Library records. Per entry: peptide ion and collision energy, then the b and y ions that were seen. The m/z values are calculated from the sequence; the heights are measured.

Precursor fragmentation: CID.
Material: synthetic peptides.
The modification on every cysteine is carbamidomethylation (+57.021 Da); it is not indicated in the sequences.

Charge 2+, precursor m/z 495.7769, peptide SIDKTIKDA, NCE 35
201.123	19	b2
205.082	17	y2
316.150	10	b3
329.692	4	b6²⁺
333.177	19	y3
338.205	6	y6²⁺
393.740	4	b7²⁺
395.719	77	y7²⁺
444.245	10	b4
446.261	10	y4
451.253	100	b8²⁺
452.261	10	y8²⁺
545.293	10	b5
547.309	21	y5
658.377	25	b6
675.404	17	y6
786.472	19	b7
790.430	69	y7

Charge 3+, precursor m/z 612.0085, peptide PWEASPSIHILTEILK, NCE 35
260.197	2	y2
284.139	20	b2
373.281	3	y3
413.182	7	b3
484.219	17	b4
502.324	2	y4
503.243	24	b9²⁺
540.345	2	y9²⁺
559.785	14	b10²⁺
571.251	3	b5
583.861	5	y10²⁺
603.371	8	y5
632.387	17	y11²⁺
666.851	4	b12²⁺
675.903	16	y12²⁺
711.422	17	y13²⁺
716.455	20	y6
731.372	8	b13²⁺
755.336	2	b7
775.943	100	y14²⁺
787.914	7	b14²⁺
829.539	16	y7
844.456	2	b15²⁺
868.420	4	b8
868.983	35	y15²⁺
966.598	8	y8
1263.767	2	y11

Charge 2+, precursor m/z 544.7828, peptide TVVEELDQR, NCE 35
175.119	2	y1
201.123	23	b2
300.192	10	b3
303.178	16	y2
418.204	19	y3
429.234	8	b4
444.725	50	y7²⁺
531.289	14	y4
558.277	5	b5
660.331	25	y5
671.361	9	b6
786.388	12	b7
789.374	41	y6
888.442	100	y7
914.447	3	b8

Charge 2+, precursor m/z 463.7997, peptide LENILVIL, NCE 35
132.102	7	y1
245.186	73	y2
570.422	7	y5
682.413	80	b6
684.465	7	y6
795.497	100	b7
813.508	20	y7

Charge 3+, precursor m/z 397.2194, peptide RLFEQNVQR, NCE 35
175.119	9	y1
201.627	5	y3²⁺
209.134	1	b3²⁺
258.648	3	y4²⁺
270.192	12	b2
273.655	8	b4²⁺
303.178	70	y2
322.677	8	y5²⁺
337.685	40	b5²⁺
402.246	29	y3
417.261	23	b3
444.240	100	b7²⁺
460.733	2	y7²⁺
508.270	10	b8²⁺
516.289	41	y4
517.275	16	y8²⁺
546.303	25	b4
644.347	2	y5
674.362	8	b5
788.405	11	b6

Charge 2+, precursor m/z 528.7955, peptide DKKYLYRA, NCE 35
244.129	10	b2
246.156	1	y2
343.187	2	y5²⁺
372.224	6	b3
407.235	16	y6²⁺
409.219	8	y3
471.282	100	y7²⁺
484.272	58	b7²⁺
522.303	14	y4
535.287	3	b4
648.372	4	b5
685.367	71	y5
811.435	2	b6
813.462	52	y6
967.536	2	b7

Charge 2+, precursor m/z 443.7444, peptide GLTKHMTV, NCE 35
171.113	11	b2
219.134	21	y2
269.161	3	b5²⁺
272.160	5	b3
334.681	6	b6²⁺
350.174	10	y3
358.692	42	y6²⁺
385.205	100	b7²⁺
400.255	1	b4
415.234	5	y7²⁺
487.233	8	y4
537.314	6	b5
615.328	11	y5
668.355	32	b6
716.376	35	y6
769.403	7	b7

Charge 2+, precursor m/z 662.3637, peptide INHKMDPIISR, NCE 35
262.151	2	y2
365.193	12	b3
375.235	2	y3
475.250	1	b8²⁺
480.271	5	y8²⁺
488.319	2	y4
493.288	12	b4
531.792	2	b9²⁺
548.800	49	y9²⁺
585.372	100	y5
605.822	10	y10²⁺
624.329	10	b5
700.399	16	y6
739.356	49	b6
831.439	58	y7
949.492	2	b8
959.534	29	y8
1062.576	2	b9
1096.593	5	y9
1149.609	2	b10

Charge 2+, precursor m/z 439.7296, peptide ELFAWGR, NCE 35
175.119	1	y1
232.140	100	y2
243.134	9	b2
318.666	23	y5²⁺
390.202	4	b3
418.220	75	y3
461.239	2	b4
489.257	32	y4
636.325	28	y5
647.319	1	b5

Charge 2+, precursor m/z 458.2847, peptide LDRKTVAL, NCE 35
132.102	4	y1
203.139	17	y2
229.118	3	b2
302.207	2	y3
307.685	2	b5²⁺
344.229	75	y6²⁺
357.219	26	b6²⁺
385.219	7	b3
392.737	100	b7²⁺
401.743	40	y7²⁺
403.255	2	y4
513.314	7	b4
531.350	2	y5
614.362	6	b5
687.451	3	y6
713.430	32	b6
784.468	11	b7
802.478	3	y7